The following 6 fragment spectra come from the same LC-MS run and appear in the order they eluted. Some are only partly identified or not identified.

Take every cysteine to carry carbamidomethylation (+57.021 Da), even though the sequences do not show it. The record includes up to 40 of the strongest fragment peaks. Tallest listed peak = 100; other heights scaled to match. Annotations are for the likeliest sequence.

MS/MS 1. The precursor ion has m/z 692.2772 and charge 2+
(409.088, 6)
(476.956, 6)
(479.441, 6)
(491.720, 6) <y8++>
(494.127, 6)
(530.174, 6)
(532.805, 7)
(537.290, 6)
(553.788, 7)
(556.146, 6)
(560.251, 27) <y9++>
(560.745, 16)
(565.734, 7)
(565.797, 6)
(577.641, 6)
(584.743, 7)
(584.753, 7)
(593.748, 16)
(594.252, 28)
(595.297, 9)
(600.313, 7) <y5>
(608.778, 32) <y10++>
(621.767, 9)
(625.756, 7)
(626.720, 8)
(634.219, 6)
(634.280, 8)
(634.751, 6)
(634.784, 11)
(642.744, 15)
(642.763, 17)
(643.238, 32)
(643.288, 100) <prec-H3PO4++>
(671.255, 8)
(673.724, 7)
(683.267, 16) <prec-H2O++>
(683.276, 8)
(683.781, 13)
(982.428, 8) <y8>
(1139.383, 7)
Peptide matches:
#1 S[Phospho]PHSKS[Phospho]PAEQR - likely
#2 S[Phospho]PHS[Phospho]KSPAEQR - long shot
Same sequence; the site is what is uncertain.

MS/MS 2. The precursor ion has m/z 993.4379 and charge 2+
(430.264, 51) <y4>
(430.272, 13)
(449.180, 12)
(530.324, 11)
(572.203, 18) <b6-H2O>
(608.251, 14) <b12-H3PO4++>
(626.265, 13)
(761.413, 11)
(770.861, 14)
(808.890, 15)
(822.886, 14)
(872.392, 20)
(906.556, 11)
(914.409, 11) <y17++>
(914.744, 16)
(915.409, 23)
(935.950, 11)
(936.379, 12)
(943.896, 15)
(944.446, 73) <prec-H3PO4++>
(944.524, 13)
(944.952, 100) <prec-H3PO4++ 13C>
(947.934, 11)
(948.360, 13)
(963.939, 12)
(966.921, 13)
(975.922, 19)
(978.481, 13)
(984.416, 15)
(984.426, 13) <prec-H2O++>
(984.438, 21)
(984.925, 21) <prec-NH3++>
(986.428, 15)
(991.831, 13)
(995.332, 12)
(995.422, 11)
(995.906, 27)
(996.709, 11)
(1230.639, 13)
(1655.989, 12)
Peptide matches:
#1 ASPSCSS[Phospho]PTRDSSGVPVSK - long shot
#2 ASPSCS[Phospho]SPTRDSSGVPVSK - long shot
#3 ASPSCSSPTRDS[Phospho]SGVPVSK - long shot
#4 ASPSCSSPT[Phospho]RDSSGVPVSK - long shot
Same sequence; the site is what is uncertain.

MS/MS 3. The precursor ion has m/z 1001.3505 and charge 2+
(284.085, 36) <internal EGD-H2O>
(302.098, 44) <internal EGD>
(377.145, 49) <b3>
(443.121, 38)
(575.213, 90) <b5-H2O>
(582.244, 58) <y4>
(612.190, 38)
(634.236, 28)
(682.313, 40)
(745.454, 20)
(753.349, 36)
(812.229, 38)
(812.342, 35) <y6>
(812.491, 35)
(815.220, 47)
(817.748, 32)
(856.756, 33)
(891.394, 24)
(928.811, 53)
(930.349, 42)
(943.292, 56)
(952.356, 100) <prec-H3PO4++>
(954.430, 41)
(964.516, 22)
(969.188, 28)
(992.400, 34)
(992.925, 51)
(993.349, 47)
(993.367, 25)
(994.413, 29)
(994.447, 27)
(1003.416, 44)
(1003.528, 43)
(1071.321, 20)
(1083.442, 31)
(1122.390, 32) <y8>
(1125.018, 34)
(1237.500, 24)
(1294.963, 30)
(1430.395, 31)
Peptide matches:
#1 FNDSEGDDT[Phospho]EETEDYR - likely
#2 FNDS[Phospho]EGDDTEETEDYR - long shot
Same sequence; the site is what is uncertain.

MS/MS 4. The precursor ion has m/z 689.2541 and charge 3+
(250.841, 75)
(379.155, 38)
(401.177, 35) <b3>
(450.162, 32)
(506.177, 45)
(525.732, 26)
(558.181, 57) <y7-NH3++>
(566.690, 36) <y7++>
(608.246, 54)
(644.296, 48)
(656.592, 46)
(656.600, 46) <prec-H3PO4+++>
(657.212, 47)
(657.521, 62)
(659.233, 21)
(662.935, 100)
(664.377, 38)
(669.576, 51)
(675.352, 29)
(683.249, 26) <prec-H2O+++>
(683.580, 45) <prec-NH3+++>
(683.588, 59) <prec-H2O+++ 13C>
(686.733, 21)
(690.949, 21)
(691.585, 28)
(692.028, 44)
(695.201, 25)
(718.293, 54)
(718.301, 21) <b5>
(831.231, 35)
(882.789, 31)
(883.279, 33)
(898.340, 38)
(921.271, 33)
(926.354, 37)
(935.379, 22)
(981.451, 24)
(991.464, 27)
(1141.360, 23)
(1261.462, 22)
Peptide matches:
#1 RDEMWSEGRY[Phospho]EY[Phospho]ER - toss-up

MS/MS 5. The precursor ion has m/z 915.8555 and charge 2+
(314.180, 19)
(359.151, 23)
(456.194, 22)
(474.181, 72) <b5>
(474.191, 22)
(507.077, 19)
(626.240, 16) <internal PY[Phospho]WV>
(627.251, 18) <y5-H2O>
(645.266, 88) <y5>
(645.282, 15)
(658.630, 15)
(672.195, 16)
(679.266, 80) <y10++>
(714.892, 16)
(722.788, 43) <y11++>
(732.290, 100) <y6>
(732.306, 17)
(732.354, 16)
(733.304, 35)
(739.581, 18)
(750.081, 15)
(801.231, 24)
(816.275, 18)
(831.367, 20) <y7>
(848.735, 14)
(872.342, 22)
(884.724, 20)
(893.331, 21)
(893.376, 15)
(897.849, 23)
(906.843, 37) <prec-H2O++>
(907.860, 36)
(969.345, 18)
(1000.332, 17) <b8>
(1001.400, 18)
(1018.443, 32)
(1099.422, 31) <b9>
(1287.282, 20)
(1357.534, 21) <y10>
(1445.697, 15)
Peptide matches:
#1 AAEDSPY[Phospho]WVSPAY[Phospho]SK - very likely

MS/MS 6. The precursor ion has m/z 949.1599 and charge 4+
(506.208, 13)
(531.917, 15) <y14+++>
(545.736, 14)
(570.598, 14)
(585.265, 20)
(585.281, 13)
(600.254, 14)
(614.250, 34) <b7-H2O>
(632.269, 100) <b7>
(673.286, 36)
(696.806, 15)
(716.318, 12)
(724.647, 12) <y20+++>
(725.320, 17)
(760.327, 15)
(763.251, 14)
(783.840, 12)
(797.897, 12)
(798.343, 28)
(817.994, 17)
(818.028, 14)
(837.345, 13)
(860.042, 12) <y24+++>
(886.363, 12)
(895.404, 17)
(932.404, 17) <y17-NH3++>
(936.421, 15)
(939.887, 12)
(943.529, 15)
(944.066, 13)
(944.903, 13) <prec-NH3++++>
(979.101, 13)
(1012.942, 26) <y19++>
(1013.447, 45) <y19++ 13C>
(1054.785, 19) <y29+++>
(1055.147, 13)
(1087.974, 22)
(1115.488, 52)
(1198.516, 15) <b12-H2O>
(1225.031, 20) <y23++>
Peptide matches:
#1 QGSGSSQPMEVQEGYGFGSGDDPY[Phospho]SSAEPHVSGVKR - toss-up
#2 QGSGSSQPMEVQEGYGFGSGDDPYSSAEPHVS[Phospho]GVKR - long shot
Same sequence; the site is what is uncertain.

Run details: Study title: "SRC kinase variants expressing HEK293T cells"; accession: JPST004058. Sampled organism(s): Homo sapiens. Conditions of this sample: strain: HEK293T; material: cell lysate; extract: TiO2 phosphopeptide enrichment. Protein cleavage by trypsin.